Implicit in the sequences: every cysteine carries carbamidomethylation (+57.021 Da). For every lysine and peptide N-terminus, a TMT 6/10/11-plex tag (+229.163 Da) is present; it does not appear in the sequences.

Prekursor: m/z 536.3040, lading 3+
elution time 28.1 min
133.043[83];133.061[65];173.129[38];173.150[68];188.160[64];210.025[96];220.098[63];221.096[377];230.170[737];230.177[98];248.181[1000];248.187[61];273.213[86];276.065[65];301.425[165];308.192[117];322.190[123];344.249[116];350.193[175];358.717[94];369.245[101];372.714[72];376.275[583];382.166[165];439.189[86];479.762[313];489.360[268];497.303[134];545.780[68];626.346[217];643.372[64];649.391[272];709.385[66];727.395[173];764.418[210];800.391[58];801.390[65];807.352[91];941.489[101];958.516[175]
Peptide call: RQETVDCLK
Reliability: very strong
Elemental formula: C62[13C]8H121N17[15N]2O21S
Monoisotopic mass: 1605.8914 Da
Precursor error: -0.8 ppm
Observed mass: 1605.890 Da
Termini: one end was not made by the enzyme
Order taken from the database: R1-E3
Annotation:
133.043[83] "imm(C(cam))";133.061[65] "unassigned";173.129[38] "unassigned";173.150[68] "unassigned";188.160[64] "unassigned";210.025[96] "unassigned";220.098[63] "unassigned";221.096[377] "unassigned";230.170[737] "intact tag";230.177[98] "unassigned";248.181[1000] "unassigned";248.187[61] "unassigned";273.213[86] "unassigned";276.065[65] "unassigned";301.425[165] "unassigned";308.192[117] "unassigned";322.190[123] "b3^2+";344.249[116] "unassigned";350.193[175] "unassigned";358.717[94] "unassigned";369.245[101] "unassigned";372.714[72] "b4^2+";376.275[583] "y1";382.166[165] "unassigned";439.189[86] "unassigned";479.762[313] "b6^2+";489.360[268] "y2";497.303[134] "b2-NH3";545.780[68] "unassigned";626.346[217] "b3-NH3";643.372[64] "b3";649.391[272] "y3";709.385[66] "unassigned";727.395[173] "b4-NH3";764.418[210] "y4";800.391[58] "unassigned";801.390[65] "unassigned";807.352[91] "unassigned";941.489[101] "b6-NH3";958.516[175] "b6"

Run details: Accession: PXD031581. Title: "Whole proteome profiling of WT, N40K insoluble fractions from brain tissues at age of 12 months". The material is from Mus musculus. The sample: run type: fraction series; material: hippocampus; time: 12 months of age; extract: RIPA-insoluble fraction (8 M urea, 2% SDS); tmt mix: wild type and N40K transgenic; fraction: 36. Peptides were generated by digestion with trypsin. MS/MS on Q Exactive HF, fragmentation by HCD.